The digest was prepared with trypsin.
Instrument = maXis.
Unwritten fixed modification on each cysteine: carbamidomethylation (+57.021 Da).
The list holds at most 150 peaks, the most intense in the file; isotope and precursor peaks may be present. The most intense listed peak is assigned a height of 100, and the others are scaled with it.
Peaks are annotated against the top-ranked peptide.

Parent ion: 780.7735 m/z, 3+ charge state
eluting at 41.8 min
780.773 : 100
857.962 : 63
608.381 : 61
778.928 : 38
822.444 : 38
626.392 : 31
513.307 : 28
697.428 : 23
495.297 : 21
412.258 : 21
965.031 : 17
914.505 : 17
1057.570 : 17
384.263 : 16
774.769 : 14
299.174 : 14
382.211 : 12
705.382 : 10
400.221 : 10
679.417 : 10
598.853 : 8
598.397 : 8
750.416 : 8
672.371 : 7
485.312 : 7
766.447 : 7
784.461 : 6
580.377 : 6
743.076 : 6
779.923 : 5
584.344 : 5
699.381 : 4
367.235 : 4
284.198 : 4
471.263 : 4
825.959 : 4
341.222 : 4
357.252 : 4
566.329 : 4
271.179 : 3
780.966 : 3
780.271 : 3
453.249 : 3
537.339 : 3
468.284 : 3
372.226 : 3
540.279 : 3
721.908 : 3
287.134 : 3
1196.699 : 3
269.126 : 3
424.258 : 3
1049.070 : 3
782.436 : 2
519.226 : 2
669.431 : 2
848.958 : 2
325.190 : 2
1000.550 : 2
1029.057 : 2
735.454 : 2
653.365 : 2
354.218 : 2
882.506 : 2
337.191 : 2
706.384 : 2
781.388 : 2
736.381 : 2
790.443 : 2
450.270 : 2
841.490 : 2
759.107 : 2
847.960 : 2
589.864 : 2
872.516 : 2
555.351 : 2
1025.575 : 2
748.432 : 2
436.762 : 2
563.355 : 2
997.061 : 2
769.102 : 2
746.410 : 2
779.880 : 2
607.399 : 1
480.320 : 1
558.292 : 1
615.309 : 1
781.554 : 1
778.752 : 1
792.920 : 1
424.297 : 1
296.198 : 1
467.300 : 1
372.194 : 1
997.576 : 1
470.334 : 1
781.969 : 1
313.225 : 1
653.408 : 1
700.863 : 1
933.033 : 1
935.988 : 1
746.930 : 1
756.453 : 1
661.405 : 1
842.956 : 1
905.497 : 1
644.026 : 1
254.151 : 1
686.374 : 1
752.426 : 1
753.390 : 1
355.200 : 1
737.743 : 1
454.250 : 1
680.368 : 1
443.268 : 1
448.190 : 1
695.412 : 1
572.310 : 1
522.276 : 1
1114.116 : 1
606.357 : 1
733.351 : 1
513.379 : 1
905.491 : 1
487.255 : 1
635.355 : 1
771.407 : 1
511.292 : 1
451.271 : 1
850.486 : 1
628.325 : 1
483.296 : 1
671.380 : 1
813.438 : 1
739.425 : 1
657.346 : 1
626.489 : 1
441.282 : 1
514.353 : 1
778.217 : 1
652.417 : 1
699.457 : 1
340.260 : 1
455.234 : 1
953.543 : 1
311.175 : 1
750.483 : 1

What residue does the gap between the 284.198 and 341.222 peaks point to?
Spacing 57.024 -> glycine (G), residue mass 57.021.

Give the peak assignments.
357.252 [y3 +LPK] | 470.334 [y4 +L] | 607.399 [y5 +H] | 735.454 [y6 +Q] | 872.516 [y7 +H] | 436.762 [y7²⁺] | 1196.699 [y10 +PNI] | 598.853 [y10²⁺] | 672.371 [y11²⁺ +M(+15.99)] | 721.908 [y12²⁺ +V] | 750.416 [y13²⁺ +G] | 778.928 [y14²⁺ +G] | 822.444 [y15²⁺ +S] | 857.962 [y16²⁺ +A] | 914.505 [y17²⁺ +I] | 965.031 [y18²⁺ +T] | 1000.550 [y19²⁺ +A] | 1029.057 [y20²⁺ +G] | 686.374 [y20³⁺] | 1057.570 [y21²⁺ +G] | 705.382 [y21³⁺] | 1114.116 [y22²⁺ +L] | 743.076 [y22³⁺] | 284.198 [b3 +LLG] | 341.222 [b4 +G] | 412.258 [b5 +A] | 513.307 [b6 +T] | 626.392 [b7 +I] | 697.428 [b8 +A] | 784.461 [b9 +S] | 841.490 [b10 +G] | 997.576 [b12 +GV] | 935.988 [b19²⁺] | 1049.070 [b21²⁺ +LL] | 746.930 [y14-CH4SO²⁺] | 790.443 [y15-CH4SO²⁺] | 813.438 [y15-H2O²⁺] | 825.959 [y16-CH4SO²⁺] | 848.958 [y16-H2O²⁺] | 882.506 [y17-CH4SO²⁺] | 905.497 [y17-H2O²⁺] | 933.033 [y18-CH4SO²⁺] | 997.061 [y20-CH4SO²⁺] | 1025.575 [y21-CH4SO²⁺] | 495.297 [b6-H2O] | 608.381 [b7-H2O] | 679.417 [b8-H2O] | 766.447 [b9-H2O] | 313.225 [a4] | 384.263 [a5] | 485.312 [a6] | 598.397 [a7] | 669.431 [a8] | 774.769 [prec-H2O³⁺] | 780.773 [prec³⁺] | 299.174 [internal LGGA] | 325.190 [internal PNI]

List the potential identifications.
{"LLGGATIASGGVM(+15.99)PNIHQHLLPK": "very strong, 99%"}